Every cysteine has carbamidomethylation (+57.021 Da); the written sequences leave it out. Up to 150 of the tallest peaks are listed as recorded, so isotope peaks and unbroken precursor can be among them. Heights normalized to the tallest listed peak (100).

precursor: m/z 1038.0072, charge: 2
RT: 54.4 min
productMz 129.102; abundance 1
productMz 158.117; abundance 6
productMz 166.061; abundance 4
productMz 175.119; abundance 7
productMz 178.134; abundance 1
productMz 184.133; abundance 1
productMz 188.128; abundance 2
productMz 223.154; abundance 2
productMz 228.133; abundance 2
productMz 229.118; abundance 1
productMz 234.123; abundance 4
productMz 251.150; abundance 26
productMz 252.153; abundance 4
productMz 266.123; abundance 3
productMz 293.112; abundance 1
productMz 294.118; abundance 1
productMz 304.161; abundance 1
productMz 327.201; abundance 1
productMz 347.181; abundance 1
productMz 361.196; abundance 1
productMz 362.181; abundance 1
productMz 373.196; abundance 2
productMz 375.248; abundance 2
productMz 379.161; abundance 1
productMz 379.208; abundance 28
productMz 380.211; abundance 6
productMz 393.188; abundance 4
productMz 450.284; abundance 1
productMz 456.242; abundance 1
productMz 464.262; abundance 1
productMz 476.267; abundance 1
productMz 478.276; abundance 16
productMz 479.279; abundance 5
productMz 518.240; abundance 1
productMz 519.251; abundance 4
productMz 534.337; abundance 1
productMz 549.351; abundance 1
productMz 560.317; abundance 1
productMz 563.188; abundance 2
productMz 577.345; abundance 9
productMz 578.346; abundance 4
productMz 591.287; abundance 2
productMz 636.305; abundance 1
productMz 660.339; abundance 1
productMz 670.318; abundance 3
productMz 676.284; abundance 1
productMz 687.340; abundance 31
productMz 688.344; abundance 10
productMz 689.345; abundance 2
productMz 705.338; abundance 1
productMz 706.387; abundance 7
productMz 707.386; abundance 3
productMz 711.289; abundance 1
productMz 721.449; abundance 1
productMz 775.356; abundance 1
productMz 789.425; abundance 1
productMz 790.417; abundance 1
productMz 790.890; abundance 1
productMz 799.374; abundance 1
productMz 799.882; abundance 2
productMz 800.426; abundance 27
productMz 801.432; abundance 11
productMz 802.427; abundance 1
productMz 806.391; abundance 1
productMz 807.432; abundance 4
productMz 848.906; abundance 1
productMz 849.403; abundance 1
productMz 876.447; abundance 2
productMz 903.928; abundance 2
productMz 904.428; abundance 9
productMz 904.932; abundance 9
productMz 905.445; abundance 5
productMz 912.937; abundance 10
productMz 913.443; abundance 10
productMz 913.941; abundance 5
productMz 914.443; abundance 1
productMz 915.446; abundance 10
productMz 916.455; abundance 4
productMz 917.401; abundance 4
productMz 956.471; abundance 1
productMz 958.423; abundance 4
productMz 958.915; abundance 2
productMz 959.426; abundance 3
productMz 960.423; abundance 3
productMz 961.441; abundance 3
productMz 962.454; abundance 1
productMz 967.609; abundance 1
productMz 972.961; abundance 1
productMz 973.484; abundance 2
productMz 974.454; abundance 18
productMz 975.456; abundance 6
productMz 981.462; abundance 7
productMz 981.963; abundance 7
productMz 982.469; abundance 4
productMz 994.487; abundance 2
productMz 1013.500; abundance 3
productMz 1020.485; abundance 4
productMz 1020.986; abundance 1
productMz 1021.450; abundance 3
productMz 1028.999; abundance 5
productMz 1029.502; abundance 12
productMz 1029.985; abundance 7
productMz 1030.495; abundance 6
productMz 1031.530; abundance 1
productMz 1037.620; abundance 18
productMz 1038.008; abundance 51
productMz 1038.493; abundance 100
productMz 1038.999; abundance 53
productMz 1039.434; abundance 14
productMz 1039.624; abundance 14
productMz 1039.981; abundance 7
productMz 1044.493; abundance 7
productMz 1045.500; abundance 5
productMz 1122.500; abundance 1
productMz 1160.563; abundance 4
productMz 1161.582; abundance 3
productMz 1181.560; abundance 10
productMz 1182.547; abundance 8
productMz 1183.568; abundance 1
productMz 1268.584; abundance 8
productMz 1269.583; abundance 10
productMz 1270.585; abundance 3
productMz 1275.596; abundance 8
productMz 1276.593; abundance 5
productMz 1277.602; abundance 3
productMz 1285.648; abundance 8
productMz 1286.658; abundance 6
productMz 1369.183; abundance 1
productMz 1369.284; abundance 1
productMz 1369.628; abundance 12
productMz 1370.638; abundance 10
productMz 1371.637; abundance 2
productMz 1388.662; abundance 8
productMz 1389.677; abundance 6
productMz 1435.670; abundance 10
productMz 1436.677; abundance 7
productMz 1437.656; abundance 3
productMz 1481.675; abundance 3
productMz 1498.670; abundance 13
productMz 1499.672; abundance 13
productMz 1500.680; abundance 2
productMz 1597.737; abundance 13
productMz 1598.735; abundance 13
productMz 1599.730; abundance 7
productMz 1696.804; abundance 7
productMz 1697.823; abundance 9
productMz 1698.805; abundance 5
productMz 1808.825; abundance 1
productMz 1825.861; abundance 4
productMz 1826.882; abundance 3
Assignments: 175.119 -> y1, 223.154 -> a2, 228.133 -> int(QV), 229.118 -> int(VE), 251.150 -> b2, 252.153 -> b2 iso1, 266.123 -> int(HQ), 304.161 -> y2, 327.201 -> int(QVV), 361.196 -> b3-H2O, 362.181 -> b3-NH3, 379.208 -> b3, 380.211 -> b3 iso1, 450.284 -> a4, 456.242 -> int(QVVE), 464.262 -> int(HQVV), 478.276 -> b4, 479.279 -> b4 iso1, 519.251 -> y4, 549.351 -> a5, 560.317 -> b5-NH3, 577.345 -> b5, 578.346 -> b5 iso1, 670.318 -> y6-NH3, 687.340 -> y6, 688.344 -> y6 iso1, 689.345 -> y6 iso2, 706.387 -> b6, 707.386 -> b6 iso1, 789.425 -> b7-H2O, 799.374 -> y14++, 799.882 -> y14++ iso1, 800.426 -> y7, 801.432 -> y7 iso1, 807.432 -> b7, 848.906 -> y15++, 849.403 -> y15++ iso1, 876.447 -> b8-H2O, 903.928 -> y16-H2O++, 904.428 -> y16-NH3++, 904.932 -> y16-NH3++ iso1, 912.937 -> y16++, 913.443 -> y16++ iso1, 913.941 -> y16++ iso2, 914.443 -> y16++ iso3, 915.446 -> y8, 916.455 -> y8 iso1, 972.961 -> y17-NH3++, 981.462 -> y17++, 981.963 -> y17++ iso1, 982.469 -> y17++ iso2, 1028.999 -> precursor-H2O++, 1029.502 -> precursor-NH3++, 1031.530 -> b9, 1038.008 -> precursor++, 1044.493 -> y9, 1045.500 -> y9 iso1, 1160.563 -> b10, 1181.560 -> y10, 1268.584 -> y11, 1269.583 -> y11 iso1, 1270.585 -> y11 iso2, 1275.596 -> b11, 1276.593 -> b11 iso1, 1277.602 -> b11 iso2, 1369.628 -> y12, 1370.638 -> y12 iso1, 1371.637 -> y12 iso2, 1498.670 -> y13, 1499.672 -> y13 iso1, 1500.680 -> y13 iso2, 1597.737 -> y14, 1598.735 -> y14 iso1, 1599.730 -> y14 iso2, 1696.804 -> y15
First choice: LHQVVETSHEDLPASQER - 99%
Modified residues: none | Monoisotopic mass: 2074.0079 Da | Backbone bonds with an ion: 15 of 17 | Organism: Homo sapiens | Order not fixed by the main ion series: P13-A14, S15-Q16

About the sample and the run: Biological source: Homo sapiens. Protein cleavage by trypsin. The fragments were produced by HCD.